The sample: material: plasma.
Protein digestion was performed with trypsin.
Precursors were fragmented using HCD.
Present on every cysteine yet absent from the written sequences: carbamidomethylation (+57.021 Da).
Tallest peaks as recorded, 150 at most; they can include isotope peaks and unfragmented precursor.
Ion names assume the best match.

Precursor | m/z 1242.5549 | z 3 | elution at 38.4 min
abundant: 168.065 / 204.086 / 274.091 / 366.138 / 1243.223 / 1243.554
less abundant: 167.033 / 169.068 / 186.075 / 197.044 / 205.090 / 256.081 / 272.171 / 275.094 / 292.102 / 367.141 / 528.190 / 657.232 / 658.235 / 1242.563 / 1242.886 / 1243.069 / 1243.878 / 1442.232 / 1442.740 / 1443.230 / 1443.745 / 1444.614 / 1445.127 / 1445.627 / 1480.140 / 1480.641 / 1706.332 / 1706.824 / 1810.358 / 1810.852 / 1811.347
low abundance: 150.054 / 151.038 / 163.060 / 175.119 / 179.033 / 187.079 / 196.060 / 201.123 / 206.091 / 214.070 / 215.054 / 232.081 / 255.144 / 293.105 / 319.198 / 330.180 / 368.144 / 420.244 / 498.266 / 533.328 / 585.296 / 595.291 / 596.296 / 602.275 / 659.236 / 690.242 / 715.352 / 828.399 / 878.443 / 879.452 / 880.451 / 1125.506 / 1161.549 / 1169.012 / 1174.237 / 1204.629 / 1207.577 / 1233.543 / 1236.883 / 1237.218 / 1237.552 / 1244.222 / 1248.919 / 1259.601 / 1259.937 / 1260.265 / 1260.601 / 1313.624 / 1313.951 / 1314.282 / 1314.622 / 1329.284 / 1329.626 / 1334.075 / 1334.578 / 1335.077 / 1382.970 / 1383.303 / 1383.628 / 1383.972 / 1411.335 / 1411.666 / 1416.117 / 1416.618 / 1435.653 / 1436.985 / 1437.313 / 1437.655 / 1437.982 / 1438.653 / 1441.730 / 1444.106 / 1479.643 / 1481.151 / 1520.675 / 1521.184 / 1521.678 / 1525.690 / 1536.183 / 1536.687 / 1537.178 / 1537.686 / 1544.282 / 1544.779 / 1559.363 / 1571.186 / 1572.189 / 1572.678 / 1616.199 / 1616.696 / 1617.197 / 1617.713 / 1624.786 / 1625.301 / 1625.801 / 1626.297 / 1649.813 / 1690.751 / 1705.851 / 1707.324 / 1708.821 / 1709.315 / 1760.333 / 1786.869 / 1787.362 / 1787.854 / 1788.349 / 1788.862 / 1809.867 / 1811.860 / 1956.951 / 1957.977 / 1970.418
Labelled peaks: 175.119 (y(1) +R), 272.171 (y(2) +P), 498.266 (y(4) +PE), 585.296 (y(5) +S), 828.399 (y(7) +GW), 1334.075 (y(23)^2), 1444.106 (y(25)^2 +GY), 1479.643 (y(26)^2 +A), 1536.183 (y(27)^2 +L), 201.123 (b(2) +LS), 1571.186 (b(27)^2), 255.144 (y(2)-NH3), 330.180 (b(3)-H2O), 1334.578 (y(23)^2 iso1), 1335.077 (y(23)^2 iso2), 1444.614 (y(25)^2 iso1), 1445.127 (y(25)^2 iso2), 1445.627 (y(25)^2 iso3), 1480.140 (y(26)^2 iso1), 1480.641 (y(26)^2 iso2), 1481.151 (y(26)^2 iso3), 1536.687 (y(27)^2 iso1), 1537.178 (y(27)^2 iso2), 1537.686 (y(27)^2 iso3)
Suggested sequence: LSFFCLAGYTTESGRQEEQTTCTTEGWSPEPR
Assignment confidence: 0.90
Other contenders: none in contention
Mods: only the fixed ones; Backbone bonds with an ion: 10 of 31; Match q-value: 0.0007; Measured neutral mass: 3724.643 Da